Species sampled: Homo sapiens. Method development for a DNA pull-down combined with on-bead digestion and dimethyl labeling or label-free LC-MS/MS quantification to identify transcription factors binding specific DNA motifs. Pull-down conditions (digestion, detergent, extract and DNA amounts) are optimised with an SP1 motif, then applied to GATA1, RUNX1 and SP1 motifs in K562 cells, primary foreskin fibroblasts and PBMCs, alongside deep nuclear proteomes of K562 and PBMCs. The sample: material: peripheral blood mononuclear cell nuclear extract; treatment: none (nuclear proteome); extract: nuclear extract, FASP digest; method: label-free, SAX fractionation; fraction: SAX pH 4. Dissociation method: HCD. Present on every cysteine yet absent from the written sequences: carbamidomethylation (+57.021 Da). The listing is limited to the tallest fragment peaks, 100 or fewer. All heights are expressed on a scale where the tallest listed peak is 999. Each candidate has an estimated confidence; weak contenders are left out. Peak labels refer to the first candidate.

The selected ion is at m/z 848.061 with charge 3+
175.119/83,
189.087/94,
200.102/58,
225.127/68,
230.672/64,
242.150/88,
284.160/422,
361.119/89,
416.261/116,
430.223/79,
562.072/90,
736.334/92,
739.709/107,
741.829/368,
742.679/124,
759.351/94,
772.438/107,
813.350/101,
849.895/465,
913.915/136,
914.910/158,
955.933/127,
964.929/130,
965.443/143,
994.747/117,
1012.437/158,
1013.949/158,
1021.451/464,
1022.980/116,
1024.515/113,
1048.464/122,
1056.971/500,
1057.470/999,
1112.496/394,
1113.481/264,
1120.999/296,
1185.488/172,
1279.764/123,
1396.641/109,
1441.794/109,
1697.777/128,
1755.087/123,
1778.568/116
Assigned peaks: 175.119 -> y1 +R; 416.261 -> y3 +LQ; 772.438 -> y6 +EQV; 1024.515 -> y8 +HD; 1396.641 -> y11 +ENE; 1697.777 -> y14 +ATE; 913.915 -> y15++ +E; 1021.451 -> y17++ +NT; 1056.971 -> y18++ +A; 1120.999 -> y19++ +Q; 189.087 -> b2 +TS; 430.223 -> b4 +LQ; 955.933 -> y16-NH3++; 1012.437 -> y17-H2O++; 1048.464 -> y18-NH3++; 1112.496 -> y19-NH3++; 284.160 -> b3-H2O; 200.102 -> internal QA; 242.150 -> internal LQ; 1057.470 -> y18++ iso1
Assignment: TSLQANTEATEENEHDEQVLQR (almost certain)
Elemental formula: C102H164N32O44
Theoretical neutral mass: 2541.1579 Da
Intensity explained: 58%
Bond coverage: 11 of 21
Protein's organism: Homo sapiens
Precursor neutral mass: 2541.161 Da